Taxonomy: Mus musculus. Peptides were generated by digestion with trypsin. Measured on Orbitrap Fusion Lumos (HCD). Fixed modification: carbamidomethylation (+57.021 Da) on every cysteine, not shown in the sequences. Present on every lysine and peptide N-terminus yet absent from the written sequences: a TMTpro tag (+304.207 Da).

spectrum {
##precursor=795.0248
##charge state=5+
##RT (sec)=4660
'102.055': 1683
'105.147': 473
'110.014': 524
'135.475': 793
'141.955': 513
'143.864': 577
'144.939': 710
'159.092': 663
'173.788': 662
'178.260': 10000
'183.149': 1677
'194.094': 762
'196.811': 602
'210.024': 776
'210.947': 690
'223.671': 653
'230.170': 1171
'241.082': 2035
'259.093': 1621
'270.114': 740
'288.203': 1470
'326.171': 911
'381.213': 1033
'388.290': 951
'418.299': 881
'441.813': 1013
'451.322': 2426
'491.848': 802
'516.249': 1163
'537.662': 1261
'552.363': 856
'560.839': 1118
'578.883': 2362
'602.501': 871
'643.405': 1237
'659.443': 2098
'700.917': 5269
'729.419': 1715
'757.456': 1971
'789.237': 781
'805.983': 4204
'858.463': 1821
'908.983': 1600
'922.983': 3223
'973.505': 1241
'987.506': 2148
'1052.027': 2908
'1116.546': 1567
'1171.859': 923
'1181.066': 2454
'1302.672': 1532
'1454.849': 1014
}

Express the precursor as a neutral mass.
From (m/z − 1.00728) × 5 we get 3970.088 Da.

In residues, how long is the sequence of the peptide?
Number of residues: 26.

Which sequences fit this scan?
LLQIIDRDGEEEEEEEEPLDESSVKK, 99%

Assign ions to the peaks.
102.055 [E immonium], 241.082 [int. EE-H2O], 259.093 [int. EE], 326.171 [int. PLD], 418.299 [b1], 451.322 [y1], 491.848 [y3 2+], 537.662 [y9 3+], 643.405 [y6 2+], 659.443 [b3], 700.917 [y7 2+], 729.419 [b10 2+], 757.456 [y8 2+], 805.983 [y9 2+], 858.463 [b12 2+], 922.983 [b13 2+], 987.506 [b14 2+], 1052.027 [b15 2+], 1116.546 [b16 2+], 1181.066 [b17 2+]

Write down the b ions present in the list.
b1, b3, b10, b12, b13, b14, b15, b16 and b17.

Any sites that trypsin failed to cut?
The number of missed sites is 2: after R7 and K25.

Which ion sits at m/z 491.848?
m/z 491.848 is identified as y3 2+, representing the last 3 residues (VKK), charge 2+.